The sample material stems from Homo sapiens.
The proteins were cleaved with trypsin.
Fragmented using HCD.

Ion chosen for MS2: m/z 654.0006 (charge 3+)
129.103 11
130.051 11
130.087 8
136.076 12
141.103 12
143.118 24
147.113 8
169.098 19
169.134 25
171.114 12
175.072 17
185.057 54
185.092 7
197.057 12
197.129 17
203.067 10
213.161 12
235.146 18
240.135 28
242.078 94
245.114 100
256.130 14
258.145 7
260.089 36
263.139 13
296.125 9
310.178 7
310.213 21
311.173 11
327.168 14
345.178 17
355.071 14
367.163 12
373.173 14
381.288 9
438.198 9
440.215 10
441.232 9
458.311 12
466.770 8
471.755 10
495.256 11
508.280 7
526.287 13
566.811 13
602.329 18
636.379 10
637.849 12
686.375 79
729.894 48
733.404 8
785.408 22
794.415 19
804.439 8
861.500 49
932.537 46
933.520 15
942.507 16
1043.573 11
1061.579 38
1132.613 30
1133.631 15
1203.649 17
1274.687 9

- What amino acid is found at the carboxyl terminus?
  Lysine, i.e. K.

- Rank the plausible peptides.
  - DSGLESPAAAEAPLRGQYK (prob. 0.99)

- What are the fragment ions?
  129.103 y1-H2O, 130.087 y1-NH3, 136.076 imm. Y, 141.103 int. PA-CO, 143.118 int. GL-CO, 147.113 y1, 169.098 int. PA, 171.114 int. GL, 175.072 a2, 185.057 b2-H2O, 185.092 int. SP, 203.067 b2, 240.135 int. PAA, 242.078 b3-H2O, 256.130 int. SPA, 258.145 int. SGL, 260.089 b3, 310.178 y2, 311.173 int. PAAA, 327.168 int. SPAA, 345.178 a4, 373.173 b4, 440.215 int. PAAAE, 466.770 y8^2+, 495.256 y4, 566.811 y10^2+, 602.329 y11^2+, 637.849 y12^2+, 686.375 y13^2+, 729.894 y14^2+, 785.408 y15-H2O^2+, 794.415 y15^2+, 861.500 y7, 932.537 y8, 1043.573 y9-H2O, 1061.579 y9, 1132.613 y10, 1203.649 y11, 1274.687 y12